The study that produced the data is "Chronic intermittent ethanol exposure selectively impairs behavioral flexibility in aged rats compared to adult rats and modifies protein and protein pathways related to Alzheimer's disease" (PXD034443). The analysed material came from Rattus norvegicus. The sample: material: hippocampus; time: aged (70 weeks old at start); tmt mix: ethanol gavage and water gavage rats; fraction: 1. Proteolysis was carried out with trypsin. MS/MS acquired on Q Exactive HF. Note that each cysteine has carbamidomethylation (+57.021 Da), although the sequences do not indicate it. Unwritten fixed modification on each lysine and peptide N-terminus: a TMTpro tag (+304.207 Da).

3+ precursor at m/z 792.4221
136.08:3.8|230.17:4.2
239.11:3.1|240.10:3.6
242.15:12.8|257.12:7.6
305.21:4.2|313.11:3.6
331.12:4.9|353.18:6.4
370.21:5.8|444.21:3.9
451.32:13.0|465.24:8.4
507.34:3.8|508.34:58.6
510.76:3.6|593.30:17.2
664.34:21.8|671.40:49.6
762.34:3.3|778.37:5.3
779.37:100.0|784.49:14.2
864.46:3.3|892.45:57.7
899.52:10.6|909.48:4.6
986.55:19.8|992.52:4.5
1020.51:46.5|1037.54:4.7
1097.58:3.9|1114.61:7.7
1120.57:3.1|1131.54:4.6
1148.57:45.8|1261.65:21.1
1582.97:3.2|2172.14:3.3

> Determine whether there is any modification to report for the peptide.
No, none to report.

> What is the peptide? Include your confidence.
CQADLQQLQSDLYGK [confident, 99%]

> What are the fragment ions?
y1 451.32 | y2 508.34 | y3 671.40 | y4 784.49 | y5 899.52 | y6 986.55 | y7 1114.61 | b1 465.24 | b2 593.30 | b3 664.34 | b4 779.37 | b5 892.45 | b6 1020.51 | b7 1148.57 | b8 1261.65 | y7-17 1097.58 | b4-17 762.34 | b7-17 1131.54 | a5 864.46 | a6 992.52 | a7 1120.57 | int. LQ 242.15 | int. QQ 257.12 | int. QSD-18 313.11 | int. QSD 331.12 | int. LQQ 370.21 | int. LQSD 444.21 | Imm-Y 136.08 | tag ion 305.21

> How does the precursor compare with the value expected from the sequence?
The expected m/z is 792.4222, making the error -0.1 ppm.